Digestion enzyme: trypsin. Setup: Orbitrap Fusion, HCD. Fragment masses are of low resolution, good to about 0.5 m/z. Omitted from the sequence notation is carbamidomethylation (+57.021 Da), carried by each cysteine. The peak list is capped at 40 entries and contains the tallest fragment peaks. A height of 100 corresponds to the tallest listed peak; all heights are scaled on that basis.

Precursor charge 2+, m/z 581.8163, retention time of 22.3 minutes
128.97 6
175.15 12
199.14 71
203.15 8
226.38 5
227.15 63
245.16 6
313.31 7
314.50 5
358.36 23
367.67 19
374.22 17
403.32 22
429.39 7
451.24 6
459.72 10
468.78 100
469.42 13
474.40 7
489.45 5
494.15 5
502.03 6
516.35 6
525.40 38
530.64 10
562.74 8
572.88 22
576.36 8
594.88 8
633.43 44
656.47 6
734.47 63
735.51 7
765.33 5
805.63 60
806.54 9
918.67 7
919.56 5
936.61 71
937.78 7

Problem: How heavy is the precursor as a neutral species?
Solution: From (m/z − 1.00728) × 2 we get 1161.618 Da.

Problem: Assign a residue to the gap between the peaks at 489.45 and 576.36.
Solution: Peak-to-peak difference 86.91; matches serine (S), residue mass 87.03.

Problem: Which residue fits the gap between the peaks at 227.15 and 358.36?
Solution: Gap of 131.21 observed, consistent with residue mass 131.04 for methionine (M).

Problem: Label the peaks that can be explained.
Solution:
468.78: y9++
199.14: a2
936.61: y9
734.47: y7
227.15: b2
805.63: y8
633.43: y6
525.40: y10++
358.36: b3
572.88: p-H2O++
403.32: y8++
367.67: y7++
374.22: y3
175.15: y1
459.72: y9-H2O++ or b9++
530.64: b5
806.54: y8 M+1
576.36: y5
429.39: b4
735.51: y7 M+1
918.67: y9-H2O
937.78: y9 M+1
516.35: y10-H2O++
656.47: b7-H2O
489.45: y4

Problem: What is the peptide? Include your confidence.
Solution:
- LLMATGSDKAR (prob. 99%)

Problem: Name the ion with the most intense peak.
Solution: m/z 468.78 is y9++: the last 9 residues (MATGSDKAR), charge 2+.